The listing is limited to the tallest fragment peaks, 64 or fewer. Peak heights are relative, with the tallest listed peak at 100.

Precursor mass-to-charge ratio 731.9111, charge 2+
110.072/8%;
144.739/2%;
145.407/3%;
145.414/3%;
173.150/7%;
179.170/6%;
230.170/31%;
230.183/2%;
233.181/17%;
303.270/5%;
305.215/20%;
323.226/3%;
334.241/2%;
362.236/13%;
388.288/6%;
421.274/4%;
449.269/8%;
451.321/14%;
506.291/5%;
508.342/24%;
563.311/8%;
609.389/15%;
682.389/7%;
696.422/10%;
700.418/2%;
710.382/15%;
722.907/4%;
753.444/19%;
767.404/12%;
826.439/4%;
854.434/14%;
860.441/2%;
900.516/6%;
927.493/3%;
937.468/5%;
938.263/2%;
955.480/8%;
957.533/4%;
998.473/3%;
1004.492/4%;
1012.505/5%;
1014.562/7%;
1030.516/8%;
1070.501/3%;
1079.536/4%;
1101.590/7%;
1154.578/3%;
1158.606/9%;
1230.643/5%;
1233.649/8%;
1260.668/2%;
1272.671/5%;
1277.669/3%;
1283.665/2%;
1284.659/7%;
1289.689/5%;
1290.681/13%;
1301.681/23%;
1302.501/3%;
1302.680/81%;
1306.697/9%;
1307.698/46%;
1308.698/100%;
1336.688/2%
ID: [TMTpro]-GSGGFGSTGK[TMTpro]
Conf.: near certain
PTMs: a TMTpro tag on the N-terminus and a TMTpro tag on K10
Chemical formula: C51[13C]14H105N13[15N]4O20
Intensity explained: 35%
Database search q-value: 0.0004
Precursor neutral mass: 1461.808 Da
Residues whose order the peaks leave open: none
Peak labels:
- y_2, 508.34
- intact tag, 305.22
- y_5, 753.44
- b_5, 710.38
- y_3, 609.39
- y_1, 451.32
- b_7, 854.43
- b_1, 362.24
- b_6, 767.40
- y_4, 696.42
- b_8, 955.48
- b_4, 563.31
- b_2, 449.27
- y_8, 1014.56
- a_5, 682.39
- y_9, 1101.59
- y_6, 900.52
- b_3, 506.29
- b_9, 1012.51
- b_8-H2O, 937.47
- a_7, 826.44
- a_2, 421.27
- prec-H2O^2, 722.91
- y_7, 957.53
- a_8, 927.49
- a_1, 334.24

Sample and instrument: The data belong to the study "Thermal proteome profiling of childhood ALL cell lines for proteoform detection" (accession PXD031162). Sampled organism(s): Homo sapiens. Thermal proteome profiling of 20 childhood B cell precursor acute lymphoblastic leukemia cell lines was used to detect functional proteoform groups from peptide melting curves and to link proteoform thermal stability to drug sensitivity. Each TMTpro 16-plex set combines eight heating temperatures (41–63 °C) of two cell lines and was deeply fractionated by HiRIEF before LC-MS/MS. Sample conditions: material: cells; health: childhood B cell precursor acute lymphoblastic leukemia; extract: soluble protein after heat treatment; fraction: 56. The sample was digested using trypsin. Spectra from Q Exactive HF, fragmentation method HCD.